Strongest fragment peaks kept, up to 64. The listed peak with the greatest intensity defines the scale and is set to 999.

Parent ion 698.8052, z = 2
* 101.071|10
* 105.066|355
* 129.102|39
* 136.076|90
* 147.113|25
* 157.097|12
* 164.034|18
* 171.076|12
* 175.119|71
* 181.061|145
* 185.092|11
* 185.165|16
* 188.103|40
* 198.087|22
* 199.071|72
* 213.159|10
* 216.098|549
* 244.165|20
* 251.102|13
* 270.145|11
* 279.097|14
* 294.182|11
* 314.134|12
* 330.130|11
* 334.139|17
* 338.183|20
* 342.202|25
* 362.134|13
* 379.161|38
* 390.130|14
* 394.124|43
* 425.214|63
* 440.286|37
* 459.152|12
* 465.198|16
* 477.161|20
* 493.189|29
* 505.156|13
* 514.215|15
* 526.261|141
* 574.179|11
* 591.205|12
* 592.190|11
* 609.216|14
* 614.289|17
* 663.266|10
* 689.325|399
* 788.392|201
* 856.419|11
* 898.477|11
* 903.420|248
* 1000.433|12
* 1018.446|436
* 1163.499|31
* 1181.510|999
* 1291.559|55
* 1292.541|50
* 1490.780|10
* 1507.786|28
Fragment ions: 175.119: y1+ +R; 338.183: y2+ +Y; 425.214: y3+ +S; 526.261: y4+ +T; 689.325: y5+ +Y; 788.392: y6+ +V; 903.420: y7+ +D; 1018.446: y8+ +D; 1181.510: y9+ +Y; 216.098: b2+ +SQ; 379.161: b3+ +Y; 609.216: b5+ +DD; 1000.433: y8-H2O+; 1163.499: y9-H2O+; 1291.559: y10-H2O+; 1292.541: y10-NH3+; 198.087: b2-H2O+; 199.071: b2-NH3+; 362.134: b3-NH3+; 477.161: b4-NH3+; 591.205: b5-H2O+; 592.190: b5-NH3+; 188.103: a2+; 251.102: int(SY); 279.097: int(YD); 330.130: int(DDV); 394.124: int(YDD); 493.189: int(YDDV); 101.071: immonium Q; 136.076: immonium Y
Putative IDs:
1. SQYDDVYTSYR (prob. 0.99)
PTMs: none | Formula: C61H85N15O23 | Calculated monoisotopic mass: 1395.5943 Da | Precursor error: +1.1 ppm | Intensity explained: 80% | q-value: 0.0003 | Neutral mass: 1395.596 Da | Residues whose order the peaks leave open: S1-Q2

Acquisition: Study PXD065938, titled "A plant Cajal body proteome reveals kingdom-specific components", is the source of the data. The origin of the sample is Nicotiana benthamiana. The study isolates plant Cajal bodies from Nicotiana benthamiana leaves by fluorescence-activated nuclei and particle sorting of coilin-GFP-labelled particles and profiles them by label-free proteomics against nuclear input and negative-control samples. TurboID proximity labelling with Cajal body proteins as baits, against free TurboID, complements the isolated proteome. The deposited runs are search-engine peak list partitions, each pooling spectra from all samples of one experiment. Recorded for this sample: material: leaf nuclear fractions and isolated Cajal bodies; extract: fluorescence-activated sorted nuclei and particles, crosslink reversed; method: label-free, Orbitrap Exploris 480, top20 HCD; pooled peak list. The digesting enzyme was trypsin. Note that fragments of known charge are reported as if singly charged.